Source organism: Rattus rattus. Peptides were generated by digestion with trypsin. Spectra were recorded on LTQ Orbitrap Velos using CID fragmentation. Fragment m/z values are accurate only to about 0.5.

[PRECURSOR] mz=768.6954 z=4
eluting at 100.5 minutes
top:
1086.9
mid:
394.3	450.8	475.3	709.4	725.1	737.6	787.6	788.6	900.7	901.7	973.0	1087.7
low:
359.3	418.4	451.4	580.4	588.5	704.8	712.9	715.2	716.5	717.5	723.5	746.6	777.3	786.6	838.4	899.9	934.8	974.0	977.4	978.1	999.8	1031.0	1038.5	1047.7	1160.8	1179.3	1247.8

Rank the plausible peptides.
[+304.2054]-LGLQALPPGLLVVEEIISSEEEK[+304.2054] (confidence 99%)

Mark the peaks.
451.4: y(1), 580.4: y(2), 709.4: y(3), 838.4: y(4), 1038.5: y(16) 2+, 1086.9: y(17) 2+, 418.4: b(1), 475.3: b(2), 588.5: b(3), 716.5: b(4), 787.6: b(5), 394.3: b(5) 2+, 900.7: b(6), 1247.8: b(10)-NH3, 717.5: b(4) isotope, 901.7: b(6) isotope

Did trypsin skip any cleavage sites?
No, none.

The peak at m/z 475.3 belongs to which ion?
m/z 475.3 is due to b(2), that is, the first 2 residues (LG), charge 1+.

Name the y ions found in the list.
y1, y2, y3, y4, y16 and y17.